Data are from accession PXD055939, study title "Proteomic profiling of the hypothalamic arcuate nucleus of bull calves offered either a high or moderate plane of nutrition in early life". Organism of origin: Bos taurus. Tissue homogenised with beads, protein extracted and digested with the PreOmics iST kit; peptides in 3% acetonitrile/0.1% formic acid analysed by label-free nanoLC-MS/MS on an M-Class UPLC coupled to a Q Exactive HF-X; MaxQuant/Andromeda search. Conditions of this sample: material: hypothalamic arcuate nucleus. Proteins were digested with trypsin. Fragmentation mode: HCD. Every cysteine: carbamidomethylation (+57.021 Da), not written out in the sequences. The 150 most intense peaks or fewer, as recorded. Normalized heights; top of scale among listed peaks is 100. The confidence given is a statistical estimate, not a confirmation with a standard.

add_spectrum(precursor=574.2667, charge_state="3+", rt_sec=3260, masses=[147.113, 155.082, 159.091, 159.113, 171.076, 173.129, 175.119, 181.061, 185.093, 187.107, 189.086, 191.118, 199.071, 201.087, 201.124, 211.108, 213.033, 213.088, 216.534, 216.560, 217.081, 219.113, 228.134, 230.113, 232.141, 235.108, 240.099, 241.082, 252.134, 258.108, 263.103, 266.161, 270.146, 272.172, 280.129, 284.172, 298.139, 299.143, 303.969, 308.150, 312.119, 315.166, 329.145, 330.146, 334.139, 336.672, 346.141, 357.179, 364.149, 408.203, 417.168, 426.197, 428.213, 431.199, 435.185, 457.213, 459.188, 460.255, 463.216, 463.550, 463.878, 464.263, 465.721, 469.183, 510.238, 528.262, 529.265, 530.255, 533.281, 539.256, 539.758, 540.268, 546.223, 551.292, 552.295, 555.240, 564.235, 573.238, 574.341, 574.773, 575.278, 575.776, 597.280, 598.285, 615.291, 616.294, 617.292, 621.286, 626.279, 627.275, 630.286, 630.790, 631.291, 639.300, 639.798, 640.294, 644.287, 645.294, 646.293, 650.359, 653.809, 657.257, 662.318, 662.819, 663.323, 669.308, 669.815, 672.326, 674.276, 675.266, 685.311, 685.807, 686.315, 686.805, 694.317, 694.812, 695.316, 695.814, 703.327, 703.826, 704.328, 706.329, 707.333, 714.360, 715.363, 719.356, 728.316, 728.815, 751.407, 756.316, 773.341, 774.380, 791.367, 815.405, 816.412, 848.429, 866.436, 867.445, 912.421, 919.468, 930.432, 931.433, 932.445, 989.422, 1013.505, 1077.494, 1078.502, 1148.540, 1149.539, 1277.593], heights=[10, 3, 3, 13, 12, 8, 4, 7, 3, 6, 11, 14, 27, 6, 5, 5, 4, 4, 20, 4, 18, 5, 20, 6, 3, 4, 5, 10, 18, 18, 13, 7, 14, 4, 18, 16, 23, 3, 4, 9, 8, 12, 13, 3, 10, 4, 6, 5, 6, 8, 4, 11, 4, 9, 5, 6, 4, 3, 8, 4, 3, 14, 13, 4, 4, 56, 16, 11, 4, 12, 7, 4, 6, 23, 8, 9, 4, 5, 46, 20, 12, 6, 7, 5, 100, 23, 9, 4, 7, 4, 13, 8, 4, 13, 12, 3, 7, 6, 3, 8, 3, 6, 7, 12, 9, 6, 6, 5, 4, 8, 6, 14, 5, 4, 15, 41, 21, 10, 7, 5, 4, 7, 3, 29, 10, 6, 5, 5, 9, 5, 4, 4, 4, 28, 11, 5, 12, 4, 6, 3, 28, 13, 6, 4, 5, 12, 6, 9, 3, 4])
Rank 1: ESVQEAFDTVSPM(+15.99)HK
Certainty: firm
Modifications: oxidation on M13 | Monoisotopic mass: 1719.7774 Da | Protein's organism: Bos taurus | Measured neutral mass: 1719.778 Da
Ion assignments:
- y1, 147.113
- y2, 284.172
- y3, 431.199
- y4, 528.262
- y5, 615.291
- y5++, 308.150
- y6, 714.360
- y7, 815.405
- y7++, 408.203
- y8, 930.432
- y8++, 465.721
- y9, 1077.494
- y9++, 539.256
- y10, 1148.540
- y11, 1277.593
- y11++, 639.300
- y12++, 703.327
- b2, 217.081
- b6, 644.287
- b7, 791.367
- y2-H2O, 266.161
- y4-CH4SO, 464.263
- y5-CH4SO, 551.292
- y5-H2O, 597.280
- y6-CH4SO, 650.359
- y7-CH4SO, 751.407
- y8-CH4SO, 866.436
- y8-H2O, 912.421
- y8-NH3++, 457.213
- y9-CH4SO, 1013.505
- y9-H2O++, 530.255
- y11-H2O++, 630.286
- y12-H2O++, 694.317
- y12-NH3++, 694.812
- b2-H2O, 199.071
- b3-H2O, 298.139
- b4-H2O, 426.197
- b5-H2O, 555.240
- b6-H2O, 626.279
- b7-H2O, 773.341
- b9-H2O, 989.422
- a2, 189.086
- a6, 616.294
- SV-CO internal, 159.113
- TV-CO internal, 173.129
- SP internal, 185.093
- SV internal, 187.107
- AF-CO internal, 191.118
- EA internal, 201.087
- TV internal, 201.124
- AF internal, 219.113
- VQ internal, 228.134
- QE-CO internal, 230.113
- FD-CO internal, 235.108
- QE-H2O internal, 240.099
- QE internal, 258.108
- FD internal, 263.103
- SVQ internal, 315.166
- QEA internal, 329.145
- AFD internal, 334.139
- FDT-H2O internal, 346.141
- VQE internal, 357.179
- FDT internal, 364.149
- VQEA internal, 428.213
- AFDT internal, 435.185
- FDTV internal, 463.216
- SPM(+15.99)H internal, 469.183
- b3-H2O M+1, 299.143
- QEA internal M+1, 330.146
- y4 M+1, 529.265
- y9++ M+1, 539.758
- y5-CH4SO M+1, 552.295
- y5-H2O M+1, 598.285
- a6 M+1, 617.292
- y11-H2O++ M+1, 630.790
- y11-H2O++ M+2, 631.291
- y11++ M+1, 639.798
- y11++ M+2, 640.294
- b6 M+1, 645.294
- b6 M+2, 646.293
- y12-NH3++ M+1, 695.316
- y12-NH3++ M+2, 695.814
- y12++ M+1, 703.826
- y12++ M+2, 704.328
- y6 M+1, 715.363
- y7 M+1, 816.412
- y8-CH4SO M+1, 867.445
- y8 M+1, 931.433
- y8 M+2, 932.445
- y9 M+1, 1078.502
- y10 M+1, 1149.539